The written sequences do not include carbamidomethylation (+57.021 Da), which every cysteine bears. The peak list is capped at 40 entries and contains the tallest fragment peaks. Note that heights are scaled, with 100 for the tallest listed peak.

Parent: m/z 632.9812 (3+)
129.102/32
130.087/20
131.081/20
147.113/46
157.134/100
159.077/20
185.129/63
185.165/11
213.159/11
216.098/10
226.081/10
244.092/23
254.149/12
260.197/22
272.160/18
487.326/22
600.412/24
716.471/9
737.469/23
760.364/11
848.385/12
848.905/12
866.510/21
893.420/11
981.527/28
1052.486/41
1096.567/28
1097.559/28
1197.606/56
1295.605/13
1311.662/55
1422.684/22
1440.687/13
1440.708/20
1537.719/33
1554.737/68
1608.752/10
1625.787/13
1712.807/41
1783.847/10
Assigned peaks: 147.11 is y1 +K, 260.20 is y2 +I, 487.33 is y4 +NL, 600.41 is y5 +L, 737.47 is y6 +H, 866.51 is y7 +E, 981.53 is y8 +D, 1096.57 is y9 +D, 1197.61 is y10 +T, 1311.66 is y11 +N, 1440.69 is y12 +E, 1554.74 is y13 +N, 1625.79 is y14 +A, 1712.81 is y15 +S, 1783.85 is y16 +A, 185.13 is b2 +LA, 272.16 is b3 +S, 129.10 is y1-H2O, 130.09 is y1-NH3, 1422.68 is y12-H2O, 1537.72 is y13-NH3, 1608.75 is y14-NH3, 848.39 is y15-NH3++, 254.15 is b3-H2O, 157.13 is a2, 131.08 is int AS-CO, 159.08 is int AS, 216.10 is int NT, 226.08 is int NE-H2O, 244.09 is int NE
Plausible peptides:
1) LASANENTDDEHLNLIK: 99%
Modified residues: none
Formula: C79H129N23O31
Matched intensity: 84%
Bonds covered: 15 of 16
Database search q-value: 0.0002
Observed mass: 1895.922 Da
Order not shown by the fragments: N14-L15

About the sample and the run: The study covers Spodoptera frugiperda and Trichoplusia ni. Sample conditions: strain: High Five; material: cells; extract: tryptic peptides, high pH reversed-phase prefractionated; method: MaxQuant Andromeda peak list, HCD FTMS. The sample was digested using trypsin. These are deconvoluted peaks, so an ion of higher charge, the precursor included, can appear at its 1+ m/z.